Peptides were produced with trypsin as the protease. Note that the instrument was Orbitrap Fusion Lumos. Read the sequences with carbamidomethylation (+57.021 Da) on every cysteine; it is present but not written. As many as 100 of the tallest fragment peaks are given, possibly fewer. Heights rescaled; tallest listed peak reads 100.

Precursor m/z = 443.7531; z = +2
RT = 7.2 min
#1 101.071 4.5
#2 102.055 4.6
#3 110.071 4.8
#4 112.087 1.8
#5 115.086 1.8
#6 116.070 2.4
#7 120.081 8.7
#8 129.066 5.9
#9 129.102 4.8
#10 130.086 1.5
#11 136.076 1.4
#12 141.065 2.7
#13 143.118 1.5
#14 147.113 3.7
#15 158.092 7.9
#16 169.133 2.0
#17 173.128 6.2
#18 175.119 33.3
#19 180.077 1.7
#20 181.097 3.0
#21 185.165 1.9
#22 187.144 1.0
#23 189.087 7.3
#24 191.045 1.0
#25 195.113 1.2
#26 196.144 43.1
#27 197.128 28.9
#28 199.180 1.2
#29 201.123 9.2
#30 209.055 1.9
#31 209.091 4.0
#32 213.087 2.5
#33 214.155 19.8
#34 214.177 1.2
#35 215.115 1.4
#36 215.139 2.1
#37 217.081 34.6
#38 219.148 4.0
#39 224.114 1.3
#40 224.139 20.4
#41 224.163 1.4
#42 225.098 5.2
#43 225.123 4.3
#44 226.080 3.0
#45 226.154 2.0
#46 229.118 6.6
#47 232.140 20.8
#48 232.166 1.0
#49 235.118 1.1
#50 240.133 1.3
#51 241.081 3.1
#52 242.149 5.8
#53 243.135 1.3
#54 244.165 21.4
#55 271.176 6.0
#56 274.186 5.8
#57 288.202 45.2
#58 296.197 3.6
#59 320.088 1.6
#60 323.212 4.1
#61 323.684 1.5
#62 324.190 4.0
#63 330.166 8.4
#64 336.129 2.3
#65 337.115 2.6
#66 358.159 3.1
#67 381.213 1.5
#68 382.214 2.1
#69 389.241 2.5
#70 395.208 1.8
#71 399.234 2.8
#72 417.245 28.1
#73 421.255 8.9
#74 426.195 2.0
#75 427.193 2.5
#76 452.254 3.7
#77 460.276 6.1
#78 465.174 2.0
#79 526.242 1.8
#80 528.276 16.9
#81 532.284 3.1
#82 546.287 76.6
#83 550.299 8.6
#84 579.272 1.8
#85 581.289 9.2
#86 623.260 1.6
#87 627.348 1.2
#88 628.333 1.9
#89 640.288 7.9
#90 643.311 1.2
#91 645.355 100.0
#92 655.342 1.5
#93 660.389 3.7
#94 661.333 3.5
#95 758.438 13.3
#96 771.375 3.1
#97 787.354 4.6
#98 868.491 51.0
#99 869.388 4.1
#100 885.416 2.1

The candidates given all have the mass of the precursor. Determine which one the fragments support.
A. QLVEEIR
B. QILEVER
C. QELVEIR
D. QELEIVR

A, sequence QLVEEIR. Matches among the b and y ions: 7 for A, 4 for B, 4 for C and 3 for D.

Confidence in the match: 99%
Fragment matches:
m/z 645.355: y5
m/z 546.287: y4
m/z 288.202: y2
m/z 175.119: y1
m/z 417.245: y3
m/z 224.139: b2-H2O
m/z 214.155: a2
m/z 528.276: y4-H2O
m/z 758.438: y6
m/z 201.123: internal-VE-CO
m/z 581.289: b5-H2O
m/z 158.092: y1-NH3
m/z 229.118: internal-VE
m/z 271.176: y2-NH3
m/z 242.149: b2
m/z 102.055: E immonium
m/z 101.071: a1
m/z 225.123: b2-NH3
m/z 324.190: b3-NH3
m/z 452.254: b4-H2O
m/z 358.159: internal-VEE
m/z 399.234: y3-H2O
m/z 215.139: internal-EI-CO
m/z 628.333: y5-NH3
m/z 112.087: R-NH3 immonium
m/z 243.135: internal-EI
m/z 627.348: y5-H2O